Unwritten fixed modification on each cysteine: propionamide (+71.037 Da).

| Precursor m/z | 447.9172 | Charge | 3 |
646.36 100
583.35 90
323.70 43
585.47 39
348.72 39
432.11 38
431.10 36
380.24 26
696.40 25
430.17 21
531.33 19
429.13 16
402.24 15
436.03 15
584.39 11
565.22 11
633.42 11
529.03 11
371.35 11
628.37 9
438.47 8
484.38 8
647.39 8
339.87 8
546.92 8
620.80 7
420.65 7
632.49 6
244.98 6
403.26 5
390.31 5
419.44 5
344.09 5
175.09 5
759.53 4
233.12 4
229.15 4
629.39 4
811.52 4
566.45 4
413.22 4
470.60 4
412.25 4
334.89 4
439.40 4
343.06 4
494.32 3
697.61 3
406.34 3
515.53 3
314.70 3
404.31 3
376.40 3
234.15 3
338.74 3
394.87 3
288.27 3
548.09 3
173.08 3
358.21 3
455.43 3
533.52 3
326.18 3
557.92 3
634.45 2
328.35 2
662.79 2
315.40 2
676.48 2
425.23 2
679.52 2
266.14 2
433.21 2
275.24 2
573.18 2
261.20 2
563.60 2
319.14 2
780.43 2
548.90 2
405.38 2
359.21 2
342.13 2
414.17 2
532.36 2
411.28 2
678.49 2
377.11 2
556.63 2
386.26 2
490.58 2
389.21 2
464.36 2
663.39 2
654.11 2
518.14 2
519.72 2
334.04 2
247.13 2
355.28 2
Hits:
1) QLIEVIDENIR, probability 99%
Chemical formula: C58H100N16O20; Monoisotopic mass: 1340.7300 Da; Precursor mass error: -0.2 ppm; Share of listed intensity explained: 53%; Backbone bonds with an ion: 8 of 10; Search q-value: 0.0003; Precursor neutral mass: 1340.730 Da; Residues the ladder does not order: Q1-I3
Explained peaks: 175.09 [y1]; 288.27 [y2]; 402.24 [y3]; 531.33 [y4]; 646.36 [y5]; 323.70 [y5^2+]; 380.24 [y6^2+]; 430.17 [y7^2+]; 494.32 [y8^2+]; 484.38 [b4]; 583.35 [b5]; 696.40 [b6]; 348.72 [b6^2+]; 811.52 [b7]; 628.37 [y5-H2O]; 371.35 [y6-H2O^2+]; 339.87 [b6-H2O^2+]; 403.26 [y3 13C]; 532.36 [y4 13C]; 629.39 [y5-H2O 13C]; 647.39 [y5 13C]

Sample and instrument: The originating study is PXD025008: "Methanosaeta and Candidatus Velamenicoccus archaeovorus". The digest was prepared with trypsin. Fragmentation was carried out by CID, with LTQ Orbitrap Velos as the instrument. Fragments were measured at unit resolution, so match them within 0.5 m/z.